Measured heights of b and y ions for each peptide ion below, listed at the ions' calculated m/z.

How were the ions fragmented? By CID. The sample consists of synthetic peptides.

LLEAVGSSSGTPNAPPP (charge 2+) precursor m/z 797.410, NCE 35
(227.175, 1) (b2)
(310.176, 65) (y3)
(356.218, 3) (b3)
(381.213, 4) (y4)
(427.255, 7) (b4)
(495.256, 1) (y5)
(526.324, 10) (b5)
(583.345, 4) (b6)
(592.309, 49) (y6)
(670.377, 18) (b7)
(693.357, 7) (y7)
(750.378, 12) (y8)
(757.409, 18) (b8)
(837.410, 18) (y9)
(844.441, 7) (b9)
(901.463, 5) (b10)
(924.442, 26) (y10)
(1002.510, 47) (b11)
(1011.474, 4) (y11)
(1068.496, 20) (y12)
(1099.563, 1) (b12)
(1167.564, 13) (y13)
(1213.606, 4) (b13)
(1238.601, 4) (y14)
(1284.643, 100) (b14)
(1381.696, 10) (b15)
(1480.728, 1) (y16)

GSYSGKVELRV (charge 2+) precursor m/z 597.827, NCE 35
(274.187, 9) (y2)
(308.124, 3) (b3)
(308.195, 3) (y5²⁺)
(340.174, 1) (b7²⁺)
(372.242, 8) (y6²⁺)
(387.271, 100) (y3)
(395.156, 15) (b4)
(400.753, 9) (y7²⁺)
(444.269, 36) (y8²⁺)
(452.178, 5) (b5)
(461.237, 1) (b9²⁺)
(516.314, 69) (y4)
(525.801, 53) (y9²⁺)
(539.288, 80) (b10²⁺)
(569.317, 12) (y10²⁺)
(580.273, 38) (b6)
(615.382, 93) (y5)
(679.341, 22) (b7)
(743.477, 25) (y6)
(800.499, 65) (y7)
(808.384, 47) (b8)
(887.531, 44) (y8)
(921.468, 5) (b9)
(1050.594, 4) (y9)
(1077.569, 1) (b10)
(1137.626, 1) (y10)

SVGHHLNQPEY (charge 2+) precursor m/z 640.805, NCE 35
(182.081, 1) (y1)
(187.108, 1) (b2)
(244.129, 1) (b3)
(311.124, 2) (y2)
(316.169, 1) (b6²⁺)
(373.191, 1) (b7²⁺)
(381.188, 2) (b4)
(408.177, 52) (y3)
(437.220, 9) (b8²⁺)
(485.746, 7) (b9²⁺)
(518.247, 6) (b5)
(519.244, 3) (y8²⁺)
(536.235, 14) (y4)
(547.754, 11) (y9²⁺)
(550.268, 82) (b10²⁺)
(597.289, 1) (y10²⁺)
(631.331, 4) (b6)
(650.278, 2) (y5)
(745.374, 14) (b7)
(763.362, 2) (y6)
(873.433, 100) (b8)
(900.421, 3) (y7)
(970.485, 1) (b9)
(1037.480, 1) (y8)
(1094.501, 3) (y9)
(1099.528, 1) (b10)
(1193.570, 1) (y10)

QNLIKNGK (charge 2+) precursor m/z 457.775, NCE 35
(147.113, 16) (y1)
(204.134, 3) (y2)
(223.640, 1) (y4²⁺)
(243.109, 8) (b2)
(280.182, 2) (y5²⁺)
(299.190, 4) (b5²⁺)
(318.177, 3) (y3)
(336.724, 3) (y6²⁺)
(356.193, 7) (b3)
(356.211, 7) (b6²⁺)
(384.722, 11) (b7²⁺)
(393.745, 6) (y7²⁺)
(446.272, 100) (y4)
(469.277, 5) (b4)
(559.356, 5) (y5)
(597.372, 4) (b5)
(672.440, 7) (y6)
(711.415, 1) (b6)
(768.436, 21) (b7)
(786.483, 16) (y7)

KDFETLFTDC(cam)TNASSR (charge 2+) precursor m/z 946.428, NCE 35
(262.151, 1) (y2)
(349.183, 4) (y3)
(391.198, 4) (b3)
(420.220, 4) (y4)
(506.212, 1) (y9²⁺)
(520.240, 5) (b4)
(534.263, 6) (y5)
(549.261, 1) (b9²⁺)
(579.746, 1) (y10²⁺)
(621.288, 4) (b5)
(629.276, 1) (b10²⁺)
(635.311, 7) (y6)
(636.288, 2) (y11²⁺)
(686.812, 1) (y12²⁺)
(734.372, 22) (b6)
(751.333, 1) (y13²⁺)
(772.340, 1) (b13²⁺)
(795.341, 53) (y7)
(815.856, 3) (b14²⁺)
(824.867, 2) (y14²⁺)
(859.372, 1) (b15²⁺)
(881.440, 25) (b7)
(882.381, 12) (y15²⁺)
(910.368, 38) (y8)
(982.488, 9) (b8)
(1011.416, 73) (y9)
(1097.515, 27) (b9)
(1158.484, 100) (y10)
(1257.546, 3) (b10)
(1271.568, 33) (y11)
(1358.593, 3) (b11)
(1372.616, 31) (y12)
(1472.636, 2) (b12)
(1501.659, 6) (y13)
(1543.673, 4) (b13)
(1630.705, 4) (b14)
(1648.727, 9) (y14)
(1717.737, 2) (b15)
(1763.754, 8) (y15)

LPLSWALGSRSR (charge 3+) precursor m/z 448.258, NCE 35
(175.119, 1) (y1)
(209.630, 1) (y3²⁺)
(211.144, 9) (b2)
(253.146, 1) (y4²⁺)
(262.151, 1) (y2)
(281.656, 1) (y5²⁺)
(324.228, 2) (b3)
(338.198, 2) (y6²⁺)
(373.717, 3) (y7²⁺)
(418.252, 1) (y3)
(466.757, 13) (y8²⁺)
(505.284, 1) (y4)
(510.273, 47) (y9²⁺)
(541.311, 1) (b10²⁺)
(562.306, 1) (y5)
(566.815, 100) (y10²⁺)
(584.827, 1) (b11²⁺)
(597.340, 1) (b5)
(615.341, 83) (y11²⁺)
(668.377, 1) (b6)
(675.390, 1) (y6)
(746.427, 1) (y7)
(781.461, 1) (b7)
(838.482, 1) (b8)

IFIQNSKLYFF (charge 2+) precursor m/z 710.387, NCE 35
(261.160, 8) (b2)
(313.155, 37) (y2)
(359.202, 1) (y5²⁺)
(374.244, 5) (b3)
(416.240, 2) (b7²⁺)
(459.740, 3) (y7²⁺)
(476.218, 5) (y3)
(502.302, 4) (b4)
(523.769, 3) (y8²⁺)
(554.313, 36) (b9²⁺)
(580.311, 11) (y9²⁺)
(589.302, 12) (y4)
(616.345, 5) (b5)
(627.848, 100) (b10²⁺)
(653.845, 6) (y10²⁺)
(703.377, 2) (b6)
(717.397, 3) (y5)
(804.429, 8) (y6)
(831.472, 9) (b7)
(918.472, 13) (y7)
(944.556, 11) (b8)
(1046.531, 7) (y8)
(1107.620, 53) (b9)
(1159.615, 5) (y9)
(1254.688, 10) (b10)
(1306.683, 2) (y10)

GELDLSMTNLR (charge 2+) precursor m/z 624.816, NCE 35
(175.119, 1) (y1)
(187.071, 3) (b2)
(288.203, 7) (y2)
(300.155, 9) (b3)
(361.187, 1) (y6²⁺)
(402.246, 16) (y3)
(415.182, 14) (b4)
(417.729, 2) (y7²⁺)
(475.242, 1) (y8²⁺)
(503.294, 49) (y4)
(528.266, 53) (b5)
(531.784, 40) (y9²⁺)
(596.306, 1) (y10²⁺)
(615.298, 70) (b6)
(634.334, 51) (y5)
(721.366, 100) (y6)
(746.339, 28) (b7)
(834.450, 28) (y7)
(847.387, 9) (b8)
(949.477, 30) (y8)
(961.430, 5) (b9)
(1062.561, 8) (y9)
(1074.514, 6) (b10)